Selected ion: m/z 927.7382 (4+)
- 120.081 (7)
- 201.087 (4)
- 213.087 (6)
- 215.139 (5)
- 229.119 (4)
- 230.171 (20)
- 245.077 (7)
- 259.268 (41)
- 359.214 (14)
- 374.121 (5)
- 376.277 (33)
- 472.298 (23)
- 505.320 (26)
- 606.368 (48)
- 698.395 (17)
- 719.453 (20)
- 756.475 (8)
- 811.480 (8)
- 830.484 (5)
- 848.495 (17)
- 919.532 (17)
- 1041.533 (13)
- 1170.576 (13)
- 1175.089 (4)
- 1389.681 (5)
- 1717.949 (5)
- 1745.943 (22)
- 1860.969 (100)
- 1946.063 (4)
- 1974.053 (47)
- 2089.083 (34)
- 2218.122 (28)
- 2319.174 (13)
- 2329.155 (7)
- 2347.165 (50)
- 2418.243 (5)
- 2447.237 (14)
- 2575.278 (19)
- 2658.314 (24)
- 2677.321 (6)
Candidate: (tmt)-ELPELDDEFAK(tmt)DIDEEVETLAELTEK(tmt) (99%)
Modifications: a TMT 6/10/11-plex tag on the N-terminus, a TMT 6/10/11-plex tag on K11 and a TMT 6/10/11-plex tag on K26 | Calculated monoisotopic mass: 3706.9173 Da | Mass error: +1.7 ppm | Explained intensity: 88% | Bond coverage: 19 of 25 | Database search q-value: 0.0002 | Protein: Trigger factor (tig, P80698) | Position in protein: 246-271 | Residues the ladder does not order: P3-E4, F9-K11, V17-E18, T19-L20
Explained peaks: b12 = 1860.969, b16 = 2347.165, y3 = 606.368, b13 = 1974.053, b14 = 2089.083, y1 = 376.277, b15 = 2218.122, y2 = 505.320, b19-18 = 2658.314, b2 = 472.298, b11 = 1745.943, tag ion = 230.171, y4 = 719.453, b18 = 2575.278, b4 = 698.395, y5 = 848.495, y6 = 919.532, b1 = 359.214, a16 = 2319.174, b7 = 1041.533, b8 = 1170.576, b5 = 811.480, F immonium = 120.081, b16-18 = 2329.155, int. DE = 245.077, a11 = 1717.949, y5-18 = 830.484, int. TL = 215.139, int. DEE = 374.121, int. AE = 201.087, a13 = 1946.063, int. LD = 229.119

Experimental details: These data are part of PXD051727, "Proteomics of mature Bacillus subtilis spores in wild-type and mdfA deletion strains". Species: Bacillus subtilis PY79. The proteins underwent trypsin digestion. The instrument in this experiment was Orbitrap Fusion.